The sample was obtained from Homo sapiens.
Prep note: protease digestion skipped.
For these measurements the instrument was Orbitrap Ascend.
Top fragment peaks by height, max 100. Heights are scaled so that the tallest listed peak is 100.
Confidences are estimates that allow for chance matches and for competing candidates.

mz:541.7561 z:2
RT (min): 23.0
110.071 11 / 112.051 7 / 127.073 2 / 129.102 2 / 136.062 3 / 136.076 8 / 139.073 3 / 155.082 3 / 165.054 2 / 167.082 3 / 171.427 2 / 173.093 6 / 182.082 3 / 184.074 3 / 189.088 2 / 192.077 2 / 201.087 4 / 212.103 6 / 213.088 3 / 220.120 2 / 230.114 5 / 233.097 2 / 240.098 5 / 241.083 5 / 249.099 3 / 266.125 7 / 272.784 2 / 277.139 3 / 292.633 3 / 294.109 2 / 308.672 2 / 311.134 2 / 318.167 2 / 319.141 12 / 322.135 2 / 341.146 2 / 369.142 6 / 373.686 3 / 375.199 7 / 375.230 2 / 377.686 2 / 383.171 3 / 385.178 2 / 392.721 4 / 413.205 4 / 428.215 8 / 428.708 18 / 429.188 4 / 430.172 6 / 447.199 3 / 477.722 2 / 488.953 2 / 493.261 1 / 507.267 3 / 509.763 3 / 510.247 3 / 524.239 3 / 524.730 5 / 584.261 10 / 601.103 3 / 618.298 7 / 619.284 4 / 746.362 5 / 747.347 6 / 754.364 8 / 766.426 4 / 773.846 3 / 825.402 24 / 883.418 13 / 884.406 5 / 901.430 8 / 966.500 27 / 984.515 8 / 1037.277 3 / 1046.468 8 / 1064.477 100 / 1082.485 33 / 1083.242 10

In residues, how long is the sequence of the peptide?
The peptide is 9 residues long.

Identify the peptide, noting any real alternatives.
QEAGLHQHY (99%)

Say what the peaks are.
110.071 -> immonium H, 136.076 -> immonium Y, 182.082 -> y1, 230.114 -> a2, 240.098 -> b2-H2O, 241.083 -> b2-NH3, 292.633 -> y4^2, 311.134 -> b3-H2O, 319.141 -> y2, 369.142 -> b4-NH3, 373.686 -> b7-H2O^2, 377.686 -> y6^2, 413.205 -> y7^2, 429.188 -> y3-H2O, 430.172 -> y3-NH3, 447.199 -> y3, 477.722 -> y8^2, 584.261 -> y4, 618.298 -> b6-H2O, 619.284 -> b6-NH3, 746.362 -> b7-H2O, 747.347 -> b7-NH3, 754.364 -> y6, 825.402 -> y7, 883.418 -> b8-H2O, 884.406 -> b8-NH3, 901.430 -> b8

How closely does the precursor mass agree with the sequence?
The calculated m/z comes out at 541.7543, for an error of +3.3 ppm.

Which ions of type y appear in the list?
y1, y2, y3, y4, y6, y7 and y8.